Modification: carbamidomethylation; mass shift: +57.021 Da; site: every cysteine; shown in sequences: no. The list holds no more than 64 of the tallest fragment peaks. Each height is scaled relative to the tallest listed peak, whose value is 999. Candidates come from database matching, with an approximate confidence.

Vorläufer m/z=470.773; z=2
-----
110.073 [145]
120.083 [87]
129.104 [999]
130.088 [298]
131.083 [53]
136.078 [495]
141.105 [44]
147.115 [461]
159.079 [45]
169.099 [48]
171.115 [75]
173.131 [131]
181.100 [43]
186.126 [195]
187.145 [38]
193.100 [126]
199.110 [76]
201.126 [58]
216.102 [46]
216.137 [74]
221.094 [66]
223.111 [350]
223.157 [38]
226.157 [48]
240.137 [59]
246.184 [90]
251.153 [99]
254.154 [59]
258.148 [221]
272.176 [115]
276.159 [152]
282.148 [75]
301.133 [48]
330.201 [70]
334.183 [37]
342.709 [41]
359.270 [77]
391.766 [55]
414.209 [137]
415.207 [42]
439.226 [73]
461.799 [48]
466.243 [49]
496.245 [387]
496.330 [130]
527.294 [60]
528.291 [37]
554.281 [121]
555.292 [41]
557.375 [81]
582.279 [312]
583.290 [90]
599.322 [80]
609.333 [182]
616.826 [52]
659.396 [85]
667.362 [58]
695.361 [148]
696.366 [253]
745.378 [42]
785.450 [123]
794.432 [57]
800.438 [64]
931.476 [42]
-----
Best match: (pyro)-EGIYHIVK
Assignment confidence: 0.70
Other candidates: something unlisted, 0.30
Observed mass: 939.531 Da
Annotation: 147.115 y1; 246.184 y2; 359.270 y3; 496.330 y4; 659.396 y5; 330.201 y5(2+); 282.148 b3; 582.279 b5; 695.361 b6; 794.432 b7; 129.104 y1-H2O; 130.088 y1-NH3; 254.154 a3; 554.281 a5; 667.362 a6; 334.183 int GIY; 110.073 H immonium; 136.078 Y immonium

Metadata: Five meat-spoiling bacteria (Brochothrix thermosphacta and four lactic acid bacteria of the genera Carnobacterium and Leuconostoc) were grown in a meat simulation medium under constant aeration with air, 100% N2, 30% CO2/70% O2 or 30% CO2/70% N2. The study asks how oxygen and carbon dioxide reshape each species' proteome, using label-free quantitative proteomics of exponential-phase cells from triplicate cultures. Sample conditions: material: bacterial cells; medium: meat simulation medium; time: exponential growth phase. Digest: trypsin. Instrument used: Q Exactive HF-X. Fragmentation used: HCD.